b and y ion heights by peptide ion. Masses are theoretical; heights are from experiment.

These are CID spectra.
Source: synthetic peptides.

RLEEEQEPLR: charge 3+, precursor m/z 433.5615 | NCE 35
- 175.119/92 [y1]
- 193.132/156 [y3^2]
- 257.653/49 [y4^2]
- 264.642/14 [b4^2]
- 270.192/84 [b2]
- 288.203/41 [y2]
- 321.682/360 [y5^2]
- 329.164/192 [b5^2]
- 385.256/1000 [y3]
- 386.203/254 [y6^2]
- 393.193/511 [b6^2]
- 399.235/189 [b3]
- 450.725/25 [y7^2]
- 457.714/843 [b7^2]
- 506.241/29 [b8^2]
- 514.298/698 [y4]
- 515.246/177 [y8^2]
- 528.278/223 [b4]
- 562.783/20 [b9^2]
- 642.357/154 [y5]
- 657.320/416 [b5]
- 771.400/2 [y6]
- 785.379/107 [b6]
- 914.421/63 [b7]

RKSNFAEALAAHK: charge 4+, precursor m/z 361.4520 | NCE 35
- 143.105/13 [b2^2]
- 147.113/23 [y1]
- 178.108/14 [y3^2]
- 180.448/1 [y5^3]
- 213.627/109 [y4^2]
- 235.466/3 [b6^3]
- 247.141/3 [y7^3]
- 270.169/59 [y5^2]
- 278.480/7 [b7^3]
- 284.172/91 [y2]
- 285.203/19 [b2]
- 302.159/21 [b8^3]
- 305.687/49 [y6^2]
- 317.177/13 [b5^2]
- 319.843/23 [y9^3]
- 352.696/70 [b6^2]
- 355.209/111 [y3]
- 363.533/1 [b10^3]
- 372.235/7 [b3]
- 386.868/13 [y11^3]
- 387.212/13 [b11^3]
- 405.727/100 [y8^2]
- 417.217/154 [b7^2]
- 426.246/500 [y4]
- 429.567/96 [y12^3]
- 452.735/1000 [b8^2]
- 479.261/12 [y9^2]
- 509.277/275 [b9^2]
- 539.330/36 [y5]
- 544.796/33 [b10^2]
- 580.315/14 [b11^2]
- 610.367/7 [y6]
- 633.347/4 [b5]
- 648.844/1 [b12^2]
- 704.384/11 [b6]
- 739.410/1 [y7]
- 810.447/1 [y8]
- 833.426/2 [b7]
- 904.464/1 [b8]

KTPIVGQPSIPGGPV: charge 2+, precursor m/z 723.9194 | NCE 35
- 215.139/37 [y2]
- 230.150/6 [b2]
- 272.160/38 [y3]
- 327.203/7 [b3]
- 329.182/10 [y4]
- 362.721/1 [b7^2]
- 411.248/4 [b8^2]
- 426.235/865 [y5]
- 440.287/19 [b4]
- 511.306/5 [b10^2]
- 539.319/83 [y6]
- 539.355/83 [b5]
- 559.832/5 [b11^2]
- 588.343/8 [b12^2]
- 596.377/17 [b6]
- 616.854/9 [b13^2]
- 626.351/4 [y7]
- 665.380/13 [b14^2]
- 724.435/1 [b7]
- 821.488/6 [b8]
- 851.462/10 [y9]
- 908.484/112 [y10]
- 908.520/112 [b9]
- 1007.552/56 [y11]
- 1021.604/1000 [b10]
- 1118.657/3 [b11]
- 1120.636/1 [y12]
- 1175.678/16 [b12]
- 1217.689/39 [y13]
- 1232.700/82 [b13]
- 1318.737/1 [y14]

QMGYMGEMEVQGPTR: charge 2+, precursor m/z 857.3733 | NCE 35
- 260.106/18 [b2]
- 276.167/19 [y2]
- 317.128/43 [b3]
- 373.219/112 [y3]
- 393.709/23 [y7^2]
- 430.241/501 [y4]
- 480.191/69 [b4]
- 552.261/31 [y10^2]
- 558.299/584 [y5]
- 611.232/112 [b5]
- 617.781/175 [y11^2]
- 657.368/360 [y6]
- 668.253/64 [b6]
- 727.824/148 [y13^2]
- 786.410/353 [y7]
- 793.344/313 [y14^2]
- 797.296/123 [b7]
- 917.451/641 [y8]
- 928.336/108 [b8]
- 1046.494/196 [y9]
- 1057.379/115 [b9]
- 1103.515/1000 [y10]
- 1156.447/169 [b10]
- 1234.555/506 [y11]
- 1284.506/256 [b11]
- 1341.527/31 [b12]
- 1397.619/99 [y12]
- 1438.580/31 [b13]
- 1454.640/161 [y13]
- 1539.628/132 [b14]

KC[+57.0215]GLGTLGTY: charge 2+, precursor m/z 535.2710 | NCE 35
- 182.081/424 [y1]
- 283.129/172 [y2]
- 289.133/61 [b2]
- 340.150/203 [y3]
- 346.154/22 [b3]
- 394.210/8 [b8^2]
- 444.734/491 [b9^2]
- 453.234/441 [y4]
- 459.238/269 [b4]
- 516.260/339 [b5]
- 554.282/270 [y5]
- 611.304/177 [y6]
- 617.308/264 [b6]
- 724.388/35 [y7]
- 730.392/600 [b7]
- 781.409/87 [y8]
- 787.413/286 [b8]
- 888.461/1000 [b9]
- 941.440/25 [y9]

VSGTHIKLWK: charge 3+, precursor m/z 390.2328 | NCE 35
- 147.113/2 [y1]
- 187.108/57 [b2]
- 241.622/2 [b5^2]
- 244.129/1 [b3]
- 287.689/2 [y4^2]
- 298.164/2 [b6^2]
- 333.192/2 [y2]
- 344.231/8 [y5^2]
- 345.177/3 [b4]
- 362.211/4 [b7^2]
- 412.761/9 [y6^2]
- 418.753/1 [b8^2]
- 446.276/4 [y3]
- 463.285/10 [y7^2]
- 491.795/618 [y8^2]
- 511.793/6 [b9^2]
- 535.311/1000 [y9^2]
- 574.371/3 [y4]
- 595.320/2 [b6]
- 687.455/2 [y5]
- 723.415/1 [b7]
- 824.514/1 [y6]
- 836.499/2 [b8]